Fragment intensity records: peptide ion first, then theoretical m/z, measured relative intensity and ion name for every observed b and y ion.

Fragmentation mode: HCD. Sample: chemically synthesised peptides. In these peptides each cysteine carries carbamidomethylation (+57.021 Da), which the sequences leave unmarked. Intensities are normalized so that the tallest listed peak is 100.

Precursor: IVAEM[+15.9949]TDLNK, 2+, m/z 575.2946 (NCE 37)
Mz = 147.113, I = 19, label = y1
Mz = 213.160, I = 100, label = b2
Mz = 261.156, I = 56, label = y2
Mz = 284.197, I = 11, label = b3
Mz = 369.179, I = 4, label = y6(2+)
Mz = 374.240, I = 46, label = y3
Mz = 433.700, I = 3, label = y7(2+)
Mz = 469.218, I = 2, label = y8(2+)
Mz = 489.267, I = 28, label = y4
Mz = 590.314, I = 38, label = y5
Mz = 737.350, I = 36, label = y6
Mz = 776.349, I = 3, label = b7
Mz = 866.392, I = 19, label = y7
Mz = 937.430, I = 78, label = y8
Mz = 1036.498, I = 14, label = y9

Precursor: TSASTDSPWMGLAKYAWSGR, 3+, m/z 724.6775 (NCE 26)
Mz = 175.119, I = 1, label = y1
Mz = 189.087, I = 30, label = b2
Mz = 260.124, I = 8, label = b3
Mz = 319.172, I = 3, label = y3
Mz = 347.156, I = 9, label = b4
Mz = 434.227, I = 1, label = y7(2+)
Mz = 469.746, I = 3, label = y8(2+)
Mz = 505.252, I = 4, label = y4
Mz = 554.799, I = 6, label = y10(2+)
Mz = 563.231, I = 3, label = b6
Mz = 576.289, I = 5, label = y5
Mz = 620.319, I = 3, label = y11(2+)
Mz = 739.352, I = 10, label = y6
Mz = 761.885, I = 42, label = y13(2+)
Mz = 805.401, I = 46, label = y14(2+)
Mz = 862.914, I = 54, label = y15(2+)
Mz = 867.447, I = 5, label = y7
Mz = 913.438, I = 62, label = y16(2+)
Mz = 938.484, I = 7, label = y8
Mz = 956.954, I = 100, label = y17(2+)
Mz = 992.473, I = 81, label = y18(2+)
Mz = 1035.989, I = 10, label = y19(2+)
Mz = 1051.568, I = 1, label = y9
Mz = 1108.590, I = 7, label = y10
Mz = 1239.630, I = 3, label = y11

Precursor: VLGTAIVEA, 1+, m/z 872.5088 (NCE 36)
Mz = 213.160, I = 100, label = b2
Mz = 219.098, I = 9, label = y2
Mz = 270.181, I = 31, label = b3
Mz = 318.166, I = 8, label = y3
Mz = 371.229, I = 25, label = b4
Mz = 431.250, I = 1, label = y4
Mz = 442.266, I = 98, label = b5
Mz = 555.350, I = 14, label = b6

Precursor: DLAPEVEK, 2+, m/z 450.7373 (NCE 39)
Mz = 147.113, I = 27, label = y1
Mz = 229.118, I = 100, label = b2
Mz = 276.155, I = 31, label = y2
Mz = 300.155, I = 4, label = b3
Mz = 301.163, I = 21, label = y5(2+)
Mz = 375.224, I = 46, label = y3
Mz = 397.208, I = 12, label = b4
Mz = 504.266, I = 18, label = y4
Mz = 526.251, I = 7, label = b5
Mz = 601.319, I = 53, label = y5
Mz = 672.356, I = 27, label = y6